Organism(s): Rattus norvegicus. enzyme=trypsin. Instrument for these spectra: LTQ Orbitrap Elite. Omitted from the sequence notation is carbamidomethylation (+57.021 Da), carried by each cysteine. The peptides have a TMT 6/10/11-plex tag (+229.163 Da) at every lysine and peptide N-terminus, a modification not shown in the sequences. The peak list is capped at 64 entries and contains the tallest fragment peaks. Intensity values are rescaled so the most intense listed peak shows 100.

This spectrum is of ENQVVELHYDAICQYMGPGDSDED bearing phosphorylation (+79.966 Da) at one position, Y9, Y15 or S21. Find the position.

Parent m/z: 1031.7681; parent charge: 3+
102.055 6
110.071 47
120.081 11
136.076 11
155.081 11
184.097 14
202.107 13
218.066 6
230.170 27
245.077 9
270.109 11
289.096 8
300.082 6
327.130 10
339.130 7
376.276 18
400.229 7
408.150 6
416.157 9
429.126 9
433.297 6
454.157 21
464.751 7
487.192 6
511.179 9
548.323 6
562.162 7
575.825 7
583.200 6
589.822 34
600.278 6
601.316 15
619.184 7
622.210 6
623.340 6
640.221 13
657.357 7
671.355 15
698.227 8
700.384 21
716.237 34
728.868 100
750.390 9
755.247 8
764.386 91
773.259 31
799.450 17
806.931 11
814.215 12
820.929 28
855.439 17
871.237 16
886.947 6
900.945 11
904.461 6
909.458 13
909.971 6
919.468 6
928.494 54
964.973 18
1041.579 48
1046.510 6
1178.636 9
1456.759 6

So it is S21: ENQVVELHYDAICQYMGPGDS(+79.97)DED. Supporting ion data: y7 at 814.215, y8 at 871.237 and b15(2+) at 1046.510. Fit: S21, not Y15. The fragment evidence, b10(2+) at 728.868, b11(2+) at 764.386 and b12(2+) at 820.929, agrees with S21 but not with Y9.

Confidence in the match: very high
Peak labels: b10(2+) 728.868; b11(2+) 764.386; b6 928.494; b7 1041.579; imm(H) 110.071; b8(2+) 589.822; y7-H3PO4 716.237; y8-H3PO4 773.259; b12(2+) 820.929; intact tag 230.170; b4 700.384; b14(2+) 964.973; b5 799.450; y8 871.237; b9(2+) 671.355; b3 601.316; y7 814.215; b13(2+) 900.945; imm(Y) 136.076; internal-GP 155.081; internal-PGD 270.109; internal-GPGD 327.130; y2-H2O 245.077; b8 1178.636; internal-HYD 416.157; internal-CQ 289.096; y5-H3PO4 562.162; y6-H3PO4 619.184; internal-CQYM 583.200; imm(E) 102.055; b15(2+) 1046.510; internal-HYDA 487.192